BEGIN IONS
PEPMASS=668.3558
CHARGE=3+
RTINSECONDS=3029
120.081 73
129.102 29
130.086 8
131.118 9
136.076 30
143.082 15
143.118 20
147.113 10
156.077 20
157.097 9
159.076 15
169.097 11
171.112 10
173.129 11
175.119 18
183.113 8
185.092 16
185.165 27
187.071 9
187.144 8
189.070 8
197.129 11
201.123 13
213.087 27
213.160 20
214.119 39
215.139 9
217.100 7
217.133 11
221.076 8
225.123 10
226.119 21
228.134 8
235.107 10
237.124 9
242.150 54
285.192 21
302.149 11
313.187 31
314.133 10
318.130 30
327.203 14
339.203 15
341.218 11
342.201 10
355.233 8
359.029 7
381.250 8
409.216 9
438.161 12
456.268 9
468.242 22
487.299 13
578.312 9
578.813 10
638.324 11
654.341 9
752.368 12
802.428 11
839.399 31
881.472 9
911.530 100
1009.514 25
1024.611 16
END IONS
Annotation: b2 at 242.150, y7 at 839.399, imm. Y at 136.076, y9 at 1009.514, y1 at 175.119, y6 at 752.368, b3 at 341.218, y5 at 638.324, b2-NH3 at 225.123, int(PSE) at 314.133, y3 at 409.216, b9 at 881.472, b6 at 654.341, int(LGG) at 228.134
Match: LQVPSELGGLGLSNTQYAR
Probability correct: 0.99
Modified residues: none
Theoretical neutral mass: 2002.0484 Da
Bonds covered: 10 of 18
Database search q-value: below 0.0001
Organism: Mus musculus
Residues whose order the peaks leave open: L1-Q2, P4-E6, L7-G9, G11-L12, T15-Q16, Y17-A18

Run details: Species sampled: Mus musculus. Experimental condition: material: kidney mitochondrial membranes; genotype: wild type; health: healthy; time: age 4-5 weeks. The peptides come from proteins digested with trypsin. Instrument and fragmentation method: Q Exactive HF, HCD.